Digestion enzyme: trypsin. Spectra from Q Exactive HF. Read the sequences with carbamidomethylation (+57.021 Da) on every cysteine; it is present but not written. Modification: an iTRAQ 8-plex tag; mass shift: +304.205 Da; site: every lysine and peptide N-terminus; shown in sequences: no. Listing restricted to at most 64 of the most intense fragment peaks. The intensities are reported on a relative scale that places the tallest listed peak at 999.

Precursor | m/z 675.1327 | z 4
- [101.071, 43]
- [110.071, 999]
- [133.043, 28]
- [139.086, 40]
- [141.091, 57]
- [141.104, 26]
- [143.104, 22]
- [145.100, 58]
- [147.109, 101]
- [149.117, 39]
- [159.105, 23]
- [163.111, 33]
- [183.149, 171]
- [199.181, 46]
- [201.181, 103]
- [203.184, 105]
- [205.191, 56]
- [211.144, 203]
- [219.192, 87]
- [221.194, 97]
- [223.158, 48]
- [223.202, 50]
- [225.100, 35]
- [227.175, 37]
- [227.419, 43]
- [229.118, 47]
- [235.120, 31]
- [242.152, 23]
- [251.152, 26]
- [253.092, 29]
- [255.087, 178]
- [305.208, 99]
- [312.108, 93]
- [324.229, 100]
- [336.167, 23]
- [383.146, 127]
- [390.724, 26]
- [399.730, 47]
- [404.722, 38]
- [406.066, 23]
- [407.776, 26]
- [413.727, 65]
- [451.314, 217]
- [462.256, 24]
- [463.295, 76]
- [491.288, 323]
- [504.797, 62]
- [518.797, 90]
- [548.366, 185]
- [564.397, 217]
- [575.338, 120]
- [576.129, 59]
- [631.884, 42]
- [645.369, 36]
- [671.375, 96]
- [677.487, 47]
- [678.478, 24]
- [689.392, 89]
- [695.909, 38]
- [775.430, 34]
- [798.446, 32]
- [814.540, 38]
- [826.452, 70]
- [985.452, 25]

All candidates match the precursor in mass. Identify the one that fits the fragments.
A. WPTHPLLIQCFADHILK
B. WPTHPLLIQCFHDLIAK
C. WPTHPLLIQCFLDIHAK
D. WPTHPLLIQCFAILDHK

(A)
Ion matches (b and y): 14 for A, 10 for B, 10 for C and 10 for D.

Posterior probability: 99%
Peak labels:
mz,ion
101.07,immonium Q
110.07,immonium H
133.04,immonium C(cam)
183.15,internal PL-CO
199.18,internal LL-CO
211.14,internal PL
225.10,internal DH-CO
227.18,internal LL
235.12,internal HP
242.15,internal IQ
251.15,internal HI
253.09,internal DH
324.23,internal PLL
336.17,internal PTH
404.72,b4-H2O++
407.78,y4++
413.73,b4++
451.31,y1
462.26,b5++
463.30,a1
491.29,b1
518.80,b6++
564.40,y2
575.34,b7++
631.88,b8++
671.38,b3-H2O
677.49,y3
689.39,b3
695.91,b9++
814.54,y4
826.45,b4